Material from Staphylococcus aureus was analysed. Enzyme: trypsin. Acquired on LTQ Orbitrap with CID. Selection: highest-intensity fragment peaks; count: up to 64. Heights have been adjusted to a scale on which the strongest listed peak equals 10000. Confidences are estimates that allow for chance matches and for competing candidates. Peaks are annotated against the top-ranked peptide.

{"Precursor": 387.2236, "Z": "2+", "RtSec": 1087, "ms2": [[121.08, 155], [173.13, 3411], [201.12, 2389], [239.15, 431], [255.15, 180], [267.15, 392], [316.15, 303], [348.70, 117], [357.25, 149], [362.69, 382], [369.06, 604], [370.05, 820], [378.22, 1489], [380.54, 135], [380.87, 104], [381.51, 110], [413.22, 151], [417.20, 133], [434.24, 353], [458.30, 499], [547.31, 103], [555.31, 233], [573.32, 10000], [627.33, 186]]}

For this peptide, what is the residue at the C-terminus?
K, lysine.

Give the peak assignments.
y3 +PIK 357.25 | y4 +T 458.30 | y5 +D 573.32 | b2 +SL 201.12 | b3 +D 316.15 | b4 +T 417.20 | b6 +PI 627.33 | y5-H2O 555.31 | a2 173.13 | precursor-H2O++ 378.22

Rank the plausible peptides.
SLDTPIK, probability 95%

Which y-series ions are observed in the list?
y3, y4 and y5.

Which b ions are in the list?
b2, b3, b4 and b6.

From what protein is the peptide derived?
General stress protein (ydaG, A0A0D1JS50), residues 131 to 137 (shared; other genes: 2).